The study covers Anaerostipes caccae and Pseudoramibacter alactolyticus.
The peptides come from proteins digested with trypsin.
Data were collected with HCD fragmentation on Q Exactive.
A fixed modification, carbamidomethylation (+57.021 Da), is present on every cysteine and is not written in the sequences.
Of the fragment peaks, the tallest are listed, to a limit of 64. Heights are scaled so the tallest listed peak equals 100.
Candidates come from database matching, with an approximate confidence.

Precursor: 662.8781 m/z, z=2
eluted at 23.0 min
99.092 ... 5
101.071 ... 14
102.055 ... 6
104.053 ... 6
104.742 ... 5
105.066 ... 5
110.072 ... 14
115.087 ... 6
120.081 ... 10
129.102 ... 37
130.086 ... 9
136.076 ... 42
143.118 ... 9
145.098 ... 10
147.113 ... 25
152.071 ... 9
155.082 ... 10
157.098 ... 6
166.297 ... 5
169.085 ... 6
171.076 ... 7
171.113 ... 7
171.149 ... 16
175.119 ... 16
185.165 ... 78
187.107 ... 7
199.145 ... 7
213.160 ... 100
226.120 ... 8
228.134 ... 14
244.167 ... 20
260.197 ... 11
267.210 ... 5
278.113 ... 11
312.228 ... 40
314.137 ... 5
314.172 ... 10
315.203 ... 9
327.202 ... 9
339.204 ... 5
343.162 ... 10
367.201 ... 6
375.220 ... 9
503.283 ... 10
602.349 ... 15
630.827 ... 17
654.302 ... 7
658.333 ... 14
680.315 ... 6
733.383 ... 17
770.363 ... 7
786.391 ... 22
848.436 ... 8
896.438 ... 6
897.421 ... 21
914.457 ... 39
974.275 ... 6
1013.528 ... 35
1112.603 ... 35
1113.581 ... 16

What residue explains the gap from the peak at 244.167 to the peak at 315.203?
Delta = 71.036; match: alanine (A) (residue mass 71.037).

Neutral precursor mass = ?
1323.742 Da, obtained as 2 × (m/z − 1.00728).

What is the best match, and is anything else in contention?
VIVVQQDVEAPK, 99%

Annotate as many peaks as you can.
101.071,Q immonium
102.055,E immonium
129.102,y1-H2O
130.086,y1-NH3
147.113,y1
171.149,internal-VV-CO
185.165,a2
199.145,internal-VV
213.160,b2
228.134,internal-VQ
244.167,y2
312.228,b3
315.203,y3
327.202,internal-VVQ
343.162,internal-QDV
786.391,y7
896.438,y8-H2O
914.457,y8
1013.528,y9
1112.603,y10

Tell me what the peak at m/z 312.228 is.
At m/z 312.228 the ion is b3, which denotes the first 3 residues (VIV), charge 1+.

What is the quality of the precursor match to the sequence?
The deviation from the calculated m/z of 662.8772 is +1.4 ppm.